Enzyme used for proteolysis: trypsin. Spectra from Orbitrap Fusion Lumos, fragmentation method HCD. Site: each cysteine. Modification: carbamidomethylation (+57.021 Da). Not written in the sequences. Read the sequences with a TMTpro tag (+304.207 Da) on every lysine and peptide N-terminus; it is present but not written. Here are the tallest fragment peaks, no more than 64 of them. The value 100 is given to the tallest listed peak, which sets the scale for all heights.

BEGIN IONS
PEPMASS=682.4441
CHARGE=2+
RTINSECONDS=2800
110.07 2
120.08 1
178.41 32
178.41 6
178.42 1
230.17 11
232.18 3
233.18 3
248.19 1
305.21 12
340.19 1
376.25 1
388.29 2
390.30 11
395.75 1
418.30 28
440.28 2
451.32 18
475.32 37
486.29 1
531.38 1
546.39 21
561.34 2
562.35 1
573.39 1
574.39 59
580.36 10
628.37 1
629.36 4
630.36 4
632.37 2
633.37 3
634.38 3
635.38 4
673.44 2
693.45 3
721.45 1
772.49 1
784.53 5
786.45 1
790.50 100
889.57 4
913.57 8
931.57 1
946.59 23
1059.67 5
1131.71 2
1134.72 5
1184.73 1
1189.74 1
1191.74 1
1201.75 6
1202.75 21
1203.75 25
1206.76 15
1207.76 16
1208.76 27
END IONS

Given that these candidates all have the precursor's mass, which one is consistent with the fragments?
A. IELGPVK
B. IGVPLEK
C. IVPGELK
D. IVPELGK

(B)
In terms of matched b and y ions, the counts are 4 for A, 12 for B, 5 for C and 4 for D.

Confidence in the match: 99%
Peak assignments:
ion	m/z
whole tag	305.21
internal PLE	340.19
a1	390.30
y4(2+)	395.75
b1	418.30
y1	451.32
b2	475.32
a3	546.39
y2-H2O	562.35
b3	574.39
y2	580.36
p-H2O(2+)	673.44
y3	693.45
y4-H2O	772.49
b5	784.53
y4	790.50
y5	889.57
b6	913.57
y6	946.59